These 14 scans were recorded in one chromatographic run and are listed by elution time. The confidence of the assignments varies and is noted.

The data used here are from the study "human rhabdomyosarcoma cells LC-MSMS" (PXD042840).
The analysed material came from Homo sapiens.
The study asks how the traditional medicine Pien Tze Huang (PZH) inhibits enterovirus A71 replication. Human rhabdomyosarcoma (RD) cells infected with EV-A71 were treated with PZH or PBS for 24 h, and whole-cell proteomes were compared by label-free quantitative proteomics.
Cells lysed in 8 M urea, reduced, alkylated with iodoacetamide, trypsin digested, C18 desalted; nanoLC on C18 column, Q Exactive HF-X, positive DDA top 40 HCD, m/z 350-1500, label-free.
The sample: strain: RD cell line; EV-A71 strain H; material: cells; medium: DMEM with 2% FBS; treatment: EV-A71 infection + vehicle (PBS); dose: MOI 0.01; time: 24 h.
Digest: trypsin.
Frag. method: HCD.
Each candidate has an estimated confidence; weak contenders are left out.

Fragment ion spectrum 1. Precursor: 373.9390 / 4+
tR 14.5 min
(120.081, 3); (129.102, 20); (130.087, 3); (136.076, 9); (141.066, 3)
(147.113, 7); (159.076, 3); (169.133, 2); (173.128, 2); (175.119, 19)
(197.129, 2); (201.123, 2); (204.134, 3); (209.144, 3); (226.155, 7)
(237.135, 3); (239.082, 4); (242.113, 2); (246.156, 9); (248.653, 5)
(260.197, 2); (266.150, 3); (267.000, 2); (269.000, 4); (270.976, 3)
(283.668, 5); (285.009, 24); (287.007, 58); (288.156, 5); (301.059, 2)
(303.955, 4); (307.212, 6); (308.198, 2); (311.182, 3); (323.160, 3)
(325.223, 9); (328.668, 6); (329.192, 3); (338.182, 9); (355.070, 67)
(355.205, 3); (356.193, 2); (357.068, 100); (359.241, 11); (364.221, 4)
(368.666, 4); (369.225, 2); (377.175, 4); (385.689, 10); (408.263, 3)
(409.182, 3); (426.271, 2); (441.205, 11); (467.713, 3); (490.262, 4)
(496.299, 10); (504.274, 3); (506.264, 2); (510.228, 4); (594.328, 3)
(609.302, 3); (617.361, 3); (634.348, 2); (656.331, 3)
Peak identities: y1 = 175.119 | y2 = 246.156 | y3 = 359.241 | y4 = 496.299 | y4 2+ = 248.653 | y5 = 656.331 | y5 2+ = 328.668 | y6 2+ = 385.689 | y7 2+ = 441.205 | b2 = 226.155 | b3 = 325.223 | b4 = 426.271 | y6-NH3 2+ = 377.175 | b3-H2O = 307.212 | b3-NH3 = 308.198 | b4-H2O = 408.263 | b6-H2O = 594.328
Top candidate: KPVTDAE[-18.0106]NC[+57.0215]HLAR (0.55); KPVTD[-18.0106]AENC[+57.0215]HLAR (0.25); KPVT[-18.0106]DAENC[+57.0215]HLAR (0.10)
Source protein: Serotransferrin (TF, Q29443)

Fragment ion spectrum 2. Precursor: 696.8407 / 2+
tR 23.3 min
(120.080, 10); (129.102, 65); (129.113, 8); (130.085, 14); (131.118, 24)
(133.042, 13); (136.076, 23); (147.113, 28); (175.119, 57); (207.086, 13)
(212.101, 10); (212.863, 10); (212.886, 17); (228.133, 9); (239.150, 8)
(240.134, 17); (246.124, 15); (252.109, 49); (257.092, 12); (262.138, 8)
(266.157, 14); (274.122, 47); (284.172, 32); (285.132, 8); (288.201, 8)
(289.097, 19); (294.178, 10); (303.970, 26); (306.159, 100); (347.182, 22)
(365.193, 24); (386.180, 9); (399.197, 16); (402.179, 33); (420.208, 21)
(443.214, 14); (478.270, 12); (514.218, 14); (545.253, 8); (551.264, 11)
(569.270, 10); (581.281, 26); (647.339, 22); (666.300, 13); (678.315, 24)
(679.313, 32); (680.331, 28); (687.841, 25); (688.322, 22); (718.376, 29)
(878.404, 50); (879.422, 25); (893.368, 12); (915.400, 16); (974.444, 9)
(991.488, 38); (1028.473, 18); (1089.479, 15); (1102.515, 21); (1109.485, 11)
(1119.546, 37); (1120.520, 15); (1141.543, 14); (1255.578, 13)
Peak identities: y1 = 147.113 | y2 = 284.172 | y3 = 399.197 | y4 = 514.218 | y7 = 915.400 | y8 = 1028.473 | b2 = 252.109 | b3 = 365.193 | b4 = 478.270 | b9 = 1109.485 | y1-H2O = 129.102 | y1-NH3 = 130.085 | b3-H2O = 347.182 | prec-H2O 2+ = 687.841 | prec-NH3 2+ = 688.322 | int(C[+57.0215]LQ) = 402.179 | imm(C(cam)) = 133.042
Top candidate: HNIIC[+57.0215]LQN[+0.9840]DHK (0.98)
PTMs: carbamidomethylation on C5 and deamidation on N8
Monoisotopic mass: 1391.6616 Da
Backbone bonds with an ion: 7 of 10
Source protein: 26S proteasome non-ATPase regulatory subunit 9 (PSMD9, O00233)
Residues the ladder does not order: H1-N2, C5-Q7

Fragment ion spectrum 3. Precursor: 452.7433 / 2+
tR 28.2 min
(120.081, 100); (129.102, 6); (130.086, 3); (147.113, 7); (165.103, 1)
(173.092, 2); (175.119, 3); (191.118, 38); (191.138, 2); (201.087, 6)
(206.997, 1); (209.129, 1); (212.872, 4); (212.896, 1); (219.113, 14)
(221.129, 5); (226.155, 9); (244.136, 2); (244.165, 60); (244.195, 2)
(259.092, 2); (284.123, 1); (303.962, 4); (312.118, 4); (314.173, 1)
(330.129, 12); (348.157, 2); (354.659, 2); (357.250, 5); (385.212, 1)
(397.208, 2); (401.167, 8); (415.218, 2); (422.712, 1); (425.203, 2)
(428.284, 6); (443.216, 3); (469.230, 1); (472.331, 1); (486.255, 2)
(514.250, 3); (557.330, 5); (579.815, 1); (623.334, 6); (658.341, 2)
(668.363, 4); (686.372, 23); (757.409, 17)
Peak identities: y1 = 147.113 | y2 = 244.165 | y3 = 357.250 | y4 = 428.284 | y5 = 557.330 | y6 = 686.372 | b2 = 219.113 | b3 = 348.157 | y1-H2O = 129.102 | y1-NH3 = 130.086 | y2-H2O = 226.155 | y6-H2O = 668.363 | a2 = 191.118 | int(EA-CO) = 173.092 | int(EA) = 201.087 | int(EE) = 259.092 | int(EEA-H2O) = 312.118 | int(EAI) = 314.173 | int(EEA) = 330.129 | int(EEAI) = 443.216 | imm(F) = 120.081
Top candidate: AFEEAIPK (0.98)
PTMs: none
Monoisotopic mass: 903.4702 Da
Backbone bonds with an ion: 6 of 7
Source protein: Aspartyl aminopeptidase (DNPEP, Q9ULA0)
Termini: one end was not made by the enzyme
Residues the ladder does not order: A1-F2

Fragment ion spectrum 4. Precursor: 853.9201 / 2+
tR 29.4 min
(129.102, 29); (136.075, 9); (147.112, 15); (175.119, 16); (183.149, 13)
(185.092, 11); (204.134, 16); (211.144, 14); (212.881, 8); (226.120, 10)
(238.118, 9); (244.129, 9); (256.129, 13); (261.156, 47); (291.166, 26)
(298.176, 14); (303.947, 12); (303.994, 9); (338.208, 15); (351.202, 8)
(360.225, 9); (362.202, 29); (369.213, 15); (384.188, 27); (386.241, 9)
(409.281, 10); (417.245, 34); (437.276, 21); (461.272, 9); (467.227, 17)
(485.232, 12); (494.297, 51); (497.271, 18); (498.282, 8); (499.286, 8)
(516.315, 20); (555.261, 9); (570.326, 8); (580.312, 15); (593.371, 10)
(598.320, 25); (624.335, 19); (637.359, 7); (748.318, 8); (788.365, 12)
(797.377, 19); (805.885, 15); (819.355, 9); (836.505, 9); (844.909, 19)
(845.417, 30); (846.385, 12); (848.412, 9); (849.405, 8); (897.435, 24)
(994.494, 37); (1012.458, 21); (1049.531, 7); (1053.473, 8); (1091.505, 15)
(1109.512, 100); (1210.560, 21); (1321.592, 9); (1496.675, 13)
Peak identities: y1 = 147.112 | y2 = 204.134 | y3 = 291.166 | y4 = 362.202 | y5 = 461.272 | y6 = 624.335 | y9 = 897.435 | y10 = 1012.458 | y11 = 1109.512 | y11 2+ = 555.261 | y12 = 1210.560 | y15 = 1496.675 | y16 2+ = 797.377 | b2 = 211.144 | b3 = 298.176 | b4 = 369.213 | b5 = 497.271 | b6 = 598.320 | y1-H2O = 129.102 | y11-H2O = 1091.505 | y13-NH3 = 1321.592 | y16-H2O 2+ = 788.365 | b4-H2O = 351.202 | b6-H2O = 580.312 | b9-H2O = 849.405 | a2 = 183.149 | a6 = 570.326 | prec-H2O 2+ = 844.909 | int(PS) = 185.092 | int(PSA-H2O) = 238.118 | int(PSA) = 256.129 | int(PSAQ) = 384.188 | int(PSAQT) = 485.232 | imm(Y) = 136.075 | prec-H2O 2+ M+1 = 845.417
Top candidate: LPSAQTPN[+0.9840]GTDYVASGK (0.99)
PTMs: deamidation on N8
Monoisotopic mass: 1705.8159 Da
Backbone bonds with an ion: 14 of 16
Source protein: Protein PRRC2C (PRRC2C, Q9Y520)
Residues the ladder does not order: G9-D11

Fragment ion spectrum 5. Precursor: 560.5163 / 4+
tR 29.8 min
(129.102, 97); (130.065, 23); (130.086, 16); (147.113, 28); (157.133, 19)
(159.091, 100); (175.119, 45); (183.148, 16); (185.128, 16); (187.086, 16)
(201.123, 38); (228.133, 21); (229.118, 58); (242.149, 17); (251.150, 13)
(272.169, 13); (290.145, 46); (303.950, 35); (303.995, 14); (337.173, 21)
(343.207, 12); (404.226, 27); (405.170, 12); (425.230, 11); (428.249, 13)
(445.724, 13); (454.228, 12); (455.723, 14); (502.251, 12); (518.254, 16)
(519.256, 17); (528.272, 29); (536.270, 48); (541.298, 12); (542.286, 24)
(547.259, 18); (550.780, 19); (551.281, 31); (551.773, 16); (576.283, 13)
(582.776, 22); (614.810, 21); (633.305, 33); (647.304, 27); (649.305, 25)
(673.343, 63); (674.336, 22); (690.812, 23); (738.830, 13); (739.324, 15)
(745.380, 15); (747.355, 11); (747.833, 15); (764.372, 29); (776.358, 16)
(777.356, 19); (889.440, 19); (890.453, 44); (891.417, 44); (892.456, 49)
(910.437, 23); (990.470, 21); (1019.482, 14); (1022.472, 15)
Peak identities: y1 = 147.113 | y4 = 536.270 | y7 2+ = 454.228 | y8 = 1022.472 | y9 2+ = 547.259 | y10 2+ = 582.776 | y11 2+ = 633.305 | y12 2+ = 690.812 | y13 2+ = 747.833 | b4 = 428.249 | b6 = 745.380 | y1-H2O = 129.102 | y1-NH3 = 130.086 | y4-H2O = 518.254 | y5-NH3 = 647.304 | y7-H2O = 889.440 | y7-NH3 2+ = 445.724 | y13-H2O 2+ = 738.830 | y13-NH3 2+ = 739.324 | imm(W) = 159.091
Top candidate: KLGEMWNN[+0.9840]TAADDKQPYEK (0.90); KLGEMWN[+0.9840]NTAADDKQPYEK (0.10)
PTMs: deamidation on N8
Monoisotopic mass: 2238.0263 Da
Backbone bonds with an ion: 10 of 18
Source protein: High mobility group protein B1 (HMGB1, P09429)
Residues the ladder does not order: K1-E4, M5-W6, D13-Q15, P16-E18

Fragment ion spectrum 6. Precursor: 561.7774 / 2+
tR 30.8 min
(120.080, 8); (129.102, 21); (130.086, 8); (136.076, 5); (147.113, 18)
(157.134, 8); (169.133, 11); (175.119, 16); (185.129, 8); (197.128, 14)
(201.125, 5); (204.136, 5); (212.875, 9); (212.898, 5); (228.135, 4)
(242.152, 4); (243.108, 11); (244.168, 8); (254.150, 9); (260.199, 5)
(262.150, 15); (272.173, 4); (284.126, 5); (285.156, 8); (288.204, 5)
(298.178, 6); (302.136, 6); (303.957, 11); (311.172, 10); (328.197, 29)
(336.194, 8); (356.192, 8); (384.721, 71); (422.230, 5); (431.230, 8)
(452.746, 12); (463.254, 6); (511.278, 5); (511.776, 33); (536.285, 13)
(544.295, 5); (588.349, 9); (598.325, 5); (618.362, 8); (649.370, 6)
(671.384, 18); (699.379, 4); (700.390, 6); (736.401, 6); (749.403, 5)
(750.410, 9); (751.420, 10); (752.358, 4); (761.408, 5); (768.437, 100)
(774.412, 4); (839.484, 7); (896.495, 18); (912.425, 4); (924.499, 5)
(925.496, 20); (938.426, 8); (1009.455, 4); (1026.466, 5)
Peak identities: y1 = 175.119 | y6 = 752.358 | y8 = 938.426 | y9 = 1009.455 | b2 = 185.129 | a2 = 157.134 | imm(F) = 120.080
Top candidate: LAADFEN[+0.9840]SVR (0.45); IADSC[+57.0215]ALTSGK (0.15); another sequence or form (0.40)

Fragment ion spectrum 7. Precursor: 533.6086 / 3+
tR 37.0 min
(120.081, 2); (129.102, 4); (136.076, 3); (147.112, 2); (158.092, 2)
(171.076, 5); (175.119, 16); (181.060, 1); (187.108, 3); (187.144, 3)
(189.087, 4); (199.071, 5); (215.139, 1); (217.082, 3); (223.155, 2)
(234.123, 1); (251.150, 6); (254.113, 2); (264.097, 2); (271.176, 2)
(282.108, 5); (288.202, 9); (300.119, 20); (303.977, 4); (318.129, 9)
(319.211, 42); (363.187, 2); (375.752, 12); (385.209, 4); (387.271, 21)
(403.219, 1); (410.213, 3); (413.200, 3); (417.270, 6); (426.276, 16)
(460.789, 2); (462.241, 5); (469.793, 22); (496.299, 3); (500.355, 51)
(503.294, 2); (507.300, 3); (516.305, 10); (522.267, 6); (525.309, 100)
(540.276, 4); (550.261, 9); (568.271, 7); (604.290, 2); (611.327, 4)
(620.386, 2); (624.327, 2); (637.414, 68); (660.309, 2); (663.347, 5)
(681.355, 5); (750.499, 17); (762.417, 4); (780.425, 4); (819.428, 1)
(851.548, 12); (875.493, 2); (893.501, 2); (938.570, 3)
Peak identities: y1 = 175.119 | y4 = 496.299 | y5 = 611.327 | y7 = 819.428 | y7 2+ = 410.213 | y11 2+ = 624.327 | y12 3+ = 462.241 | y1-NH3 = 158.092 | a2 = 187.108
Top candidate: DVHDVTLHADAIHR (0.55); another sequence or form (0.45)

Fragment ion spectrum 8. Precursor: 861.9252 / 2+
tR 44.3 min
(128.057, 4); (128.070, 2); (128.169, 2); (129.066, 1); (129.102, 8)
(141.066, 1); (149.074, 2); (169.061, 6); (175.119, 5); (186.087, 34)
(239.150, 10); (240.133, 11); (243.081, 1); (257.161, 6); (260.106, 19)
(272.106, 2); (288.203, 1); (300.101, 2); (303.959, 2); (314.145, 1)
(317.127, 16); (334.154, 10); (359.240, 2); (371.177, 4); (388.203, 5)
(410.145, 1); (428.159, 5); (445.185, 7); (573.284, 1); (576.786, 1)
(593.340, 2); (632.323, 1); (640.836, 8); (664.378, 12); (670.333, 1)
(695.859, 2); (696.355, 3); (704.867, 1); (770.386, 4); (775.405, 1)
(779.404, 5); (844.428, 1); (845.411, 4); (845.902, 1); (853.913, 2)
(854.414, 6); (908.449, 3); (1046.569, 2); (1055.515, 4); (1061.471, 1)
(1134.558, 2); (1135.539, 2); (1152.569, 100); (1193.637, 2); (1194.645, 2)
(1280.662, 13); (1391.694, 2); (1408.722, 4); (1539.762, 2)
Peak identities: none
Top candidate: no peptide assigned

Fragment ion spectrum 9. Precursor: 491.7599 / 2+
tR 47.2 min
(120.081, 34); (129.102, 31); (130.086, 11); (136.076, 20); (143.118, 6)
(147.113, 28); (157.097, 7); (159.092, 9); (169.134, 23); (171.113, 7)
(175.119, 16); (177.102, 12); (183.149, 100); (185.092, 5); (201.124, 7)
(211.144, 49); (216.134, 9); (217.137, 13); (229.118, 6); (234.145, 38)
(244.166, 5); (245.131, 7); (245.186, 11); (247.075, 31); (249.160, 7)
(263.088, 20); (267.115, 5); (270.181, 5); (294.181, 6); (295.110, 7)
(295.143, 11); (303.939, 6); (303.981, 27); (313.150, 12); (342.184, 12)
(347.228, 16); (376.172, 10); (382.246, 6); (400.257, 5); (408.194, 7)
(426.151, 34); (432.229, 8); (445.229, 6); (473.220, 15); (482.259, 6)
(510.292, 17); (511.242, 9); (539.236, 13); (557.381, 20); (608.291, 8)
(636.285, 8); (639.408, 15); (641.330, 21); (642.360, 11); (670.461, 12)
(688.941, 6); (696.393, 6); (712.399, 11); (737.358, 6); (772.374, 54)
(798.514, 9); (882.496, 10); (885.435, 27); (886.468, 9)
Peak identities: y1 = 147.113 | y2 = 234.145 | y3 = 347.228 | y4 = 510.292 | y5 = 641.330 | y6 = 772.374 | b2 = 211.144 | b3 = 342.184 | b4 = 473.220 | b5 = 636.285 | y1-H2O = 129.102 | y1-NH3 = 130.086 | y2-H2O = 216.134 | a2 = 183.149 | a4 = 445.229 | a5 = 608.291 | int(IS) = 201.124 | int(LM-CO) = 217.137 | int(LM) = 245.131 | int(MM) = 263.088 | int(MY-CO) = 267.115 | int(MY) = 295.110 | int(LMM) = 376.172 | int(MYI) = 408.194 | int(MMY) = 426.151 | int(LMMY) = 539.236 | imm(Y) = 136.076
Top candidate: PLMMYISK (0.99)
PTMs: none
Monoisotopic mass: 981.5027 Da
Backbone bonds with an ion: 6 of 7
Source protein: Elongation factor 2 (EEF2, P13639)
Termini: one end was not made by the enzyme
Residues the ladder does not order: P1-L2

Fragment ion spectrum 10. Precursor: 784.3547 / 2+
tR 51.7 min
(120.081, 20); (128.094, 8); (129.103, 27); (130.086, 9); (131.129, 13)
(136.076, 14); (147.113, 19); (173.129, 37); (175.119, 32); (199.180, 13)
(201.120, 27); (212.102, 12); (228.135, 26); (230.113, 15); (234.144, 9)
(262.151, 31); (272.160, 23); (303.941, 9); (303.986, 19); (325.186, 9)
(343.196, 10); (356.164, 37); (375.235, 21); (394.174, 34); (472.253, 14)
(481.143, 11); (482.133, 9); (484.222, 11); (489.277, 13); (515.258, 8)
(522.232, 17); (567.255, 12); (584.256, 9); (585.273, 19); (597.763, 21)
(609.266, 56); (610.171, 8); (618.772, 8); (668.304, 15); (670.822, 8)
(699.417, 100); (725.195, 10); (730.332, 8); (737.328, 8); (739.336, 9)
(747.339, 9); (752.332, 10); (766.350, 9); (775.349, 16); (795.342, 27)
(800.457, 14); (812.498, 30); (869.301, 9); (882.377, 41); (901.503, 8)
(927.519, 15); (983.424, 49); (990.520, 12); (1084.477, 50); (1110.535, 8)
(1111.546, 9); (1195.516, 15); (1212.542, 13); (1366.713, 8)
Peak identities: y1 = 147.113 | y2 = 234.144 | y3 = 394.174 | y4 = 522.232 | y5 = 609.266 | y6 = 795.342 | y7 = 882.377 | y8 = 983.424 | y9 = 1084.477 | y10 = 1212.542 | b3 = 356.164 | b4 = 484.222 | b5 = 585.273 | y1-H2O = 129.103 | y1-NH3 = 130.086 | y10-NH3 = 1195.516 | y10-H2O 2+ = 597.763 | b5-H2O = 567.255 | b6-H2O = 668.304 | prec-H2O 2+ = 775.349
Top candidate: C[+39.9949]IVQTTSWSQC[+57.0215]SK (0.70); another sequence or form (0.30)

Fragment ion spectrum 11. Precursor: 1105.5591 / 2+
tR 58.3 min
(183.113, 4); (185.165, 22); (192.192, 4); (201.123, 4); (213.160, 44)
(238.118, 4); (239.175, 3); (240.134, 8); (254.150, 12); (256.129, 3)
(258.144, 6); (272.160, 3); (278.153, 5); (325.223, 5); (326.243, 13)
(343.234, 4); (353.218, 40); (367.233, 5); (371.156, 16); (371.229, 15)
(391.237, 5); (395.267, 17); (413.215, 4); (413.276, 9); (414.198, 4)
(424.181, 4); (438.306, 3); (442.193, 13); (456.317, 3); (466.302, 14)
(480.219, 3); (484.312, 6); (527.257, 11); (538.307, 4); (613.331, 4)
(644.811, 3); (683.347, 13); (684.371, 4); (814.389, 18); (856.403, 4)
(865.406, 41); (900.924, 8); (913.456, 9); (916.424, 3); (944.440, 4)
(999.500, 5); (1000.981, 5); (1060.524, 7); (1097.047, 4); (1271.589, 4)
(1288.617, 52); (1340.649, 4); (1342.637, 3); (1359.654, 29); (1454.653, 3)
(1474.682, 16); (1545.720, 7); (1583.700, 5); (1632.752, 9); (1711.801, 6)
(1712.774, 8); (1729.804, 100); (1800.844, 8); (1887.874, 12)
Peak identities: y2 = 278.153 | y3 = 391.237 | y4 = 538.307 | y12 = 1340.649 | b6 = 613.331 | b7 = 684.371 | b10 = 999.500 | prec-NH3 2+ = 1097.047
Top candidate: KN[+0.9840]GQLAASVETAGDSELFLMK (0.60); another sequence or form (0.40)

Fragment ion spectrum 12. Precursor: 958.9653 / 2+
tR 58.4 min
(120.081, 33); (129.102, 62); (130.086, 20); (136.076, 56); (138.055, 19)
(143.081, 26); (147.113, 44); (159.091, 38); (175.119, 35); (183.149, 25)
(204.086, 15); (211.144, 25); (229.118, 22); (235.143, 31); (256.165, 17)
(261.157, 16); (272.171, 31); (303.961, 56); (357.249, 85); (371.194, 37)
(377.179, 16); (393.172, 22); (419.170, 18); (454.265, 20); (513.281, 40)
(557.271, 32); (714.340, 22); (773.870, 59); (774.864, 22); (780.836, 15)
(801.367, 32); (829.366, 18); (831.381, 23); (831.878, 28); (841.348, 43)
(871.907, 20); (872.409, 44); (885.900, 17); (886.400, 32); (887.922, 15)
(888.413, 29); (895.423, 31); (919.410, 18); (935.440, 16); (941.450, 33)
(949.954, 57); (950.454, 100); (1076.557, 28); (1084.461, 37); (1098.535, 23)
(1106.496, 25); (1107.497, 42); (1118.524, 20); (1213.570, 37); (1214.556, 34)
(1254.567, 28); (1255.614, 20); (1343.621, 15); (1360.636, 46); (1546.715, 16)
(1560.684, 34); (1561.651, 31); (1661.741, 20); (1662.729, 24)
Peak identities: y1 = 147.113 | y3 = 357.249 | y10 = 1076.557 | y11 = 1213.570 | y12 = 1360.636 | y13 = 1546.715 | y13 2+ = 773.870 | y14 = 1661.741 | y14 2+ = 831.381 | y15 2+ = 887.922 | b2 = 143.081 | b3 = 256.165 | b4 = 371.194 | b5 = 557.271 | b7 = 841.348 | b14 = 1560.684 | b14 2+ = 780.836 | b15 2+ = 829.366 | b16 2+ = 885.900 | y1-H2O = 129.102 | y1-NH3 = 130.086 | y4-NH3 = 454.265 | y12-NH3 = 1343.621 | prec-H2O 2+ = 949.954 | prec-NH3 2+ = 950.454 | int(PI-CO) = 183.149 | int(PI) = 211.144 | int(ID) = 229.118 | imm(F) = 120.081 | imm(W) = 159.091 | y14 2+ M+1 = 831.878 | b16 2+ M+1 = 886.400
Top candidate: AAIDWFDGKEFSGNPIK and a sodium ion in place of a proton (+21.982 Da), position not fixed by the fragments (0.90)
Source protein: RNA-binding protein FUS (FUS, P35637)

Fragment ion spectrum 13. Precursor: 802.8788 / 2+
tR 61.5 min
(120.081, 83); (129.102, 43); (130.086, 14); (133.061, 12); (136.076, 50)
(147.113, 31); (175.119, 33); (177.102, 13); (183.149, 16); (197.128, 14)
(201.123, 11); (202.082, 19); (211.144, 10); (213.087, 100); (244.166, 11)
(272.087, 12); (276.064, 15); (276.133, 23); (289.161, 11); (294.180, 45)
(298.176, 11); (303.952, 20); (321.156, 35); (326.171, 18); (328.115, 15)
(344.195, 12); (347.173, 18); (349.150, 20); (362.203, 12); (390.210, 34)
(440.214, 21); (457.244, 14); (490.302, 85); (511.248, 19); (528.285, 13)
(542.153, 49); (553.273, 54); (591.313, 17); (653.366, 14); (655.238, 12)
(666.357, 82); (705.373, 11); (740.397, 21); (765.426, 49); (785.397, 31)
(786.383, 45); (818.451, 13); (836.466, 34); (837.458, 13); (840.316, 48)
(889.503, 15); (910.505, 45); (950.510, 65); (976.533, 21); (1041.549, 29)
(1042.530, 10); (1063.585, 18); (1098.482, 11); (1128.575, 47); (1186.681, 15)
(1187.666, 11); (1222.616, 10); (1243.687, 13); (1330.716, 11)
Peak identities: y1 = 175.119 | y2 = 289.161 | y3 = 390.210 | y4 = 553.273 | y5 = 666.357 | y6 = 765.426 | y7 = 836.466 | y8 = 950.510 | y9 = 1063.585 | b5 = 542.153 | b6 = 655.238 | b8 = 840.316 | y7-H2O = 818.451 | int(PDL) = 326.171 | int(DPD) = 328.115 | int(PDLN) = 440.214 | int(PDLNA) = 511.248 | imm(Y) = 136.076
Top candidate: C[+39.9949]ADPDLNAVLYTNR (0.65); another sequence or form (0.35)

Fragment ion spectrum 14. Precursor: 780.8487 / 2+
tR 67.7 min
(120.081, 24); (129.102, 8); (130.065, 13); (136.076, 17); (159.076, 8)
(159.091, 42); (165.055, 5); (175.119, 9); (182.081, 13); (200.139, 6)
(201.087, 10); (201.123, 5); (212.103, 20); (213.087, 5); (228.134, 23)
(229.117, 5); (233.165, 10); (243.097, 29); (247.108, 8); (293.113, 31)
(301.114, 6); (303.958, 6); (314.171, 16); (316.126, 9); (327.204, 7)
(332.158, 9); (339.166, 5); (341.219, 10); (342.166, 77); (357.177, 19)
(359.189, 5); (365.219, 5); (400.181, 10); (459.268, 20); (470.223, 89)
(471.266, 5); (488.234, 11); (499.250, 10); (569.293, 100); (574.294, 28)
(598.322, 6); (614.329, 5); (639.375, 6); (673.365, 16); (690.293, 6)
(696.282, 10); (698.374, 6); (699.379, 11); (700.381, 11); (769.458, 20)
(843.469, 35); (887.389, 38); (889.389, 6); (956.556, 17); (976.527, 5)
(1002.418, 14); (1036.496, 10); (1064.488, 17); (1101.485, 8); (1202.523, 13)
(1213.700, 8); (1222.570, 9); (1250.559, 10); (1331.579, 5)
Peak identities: y1 = 182.081 | y8 = 1002.418 | y9 = 1101.485 | y11 = 1331.579 | b2 = 159.076 | b7 = 696.282 | b11 = 1064.488 | b12 = 1250.559 | y2-H2O = 293.113 | b3-H2O = 212.103 | a11 = 1036.496 | a12 = 1222.570 | imm(Y) = 136.076 | imm(W) = 159.091
Top candidate: ASAETVDPASLWEY plus a sodium ion in place of a proton (+21.982 Da), site not determined (0.90)
Source protein: Fascin (FSCN1, Q16658)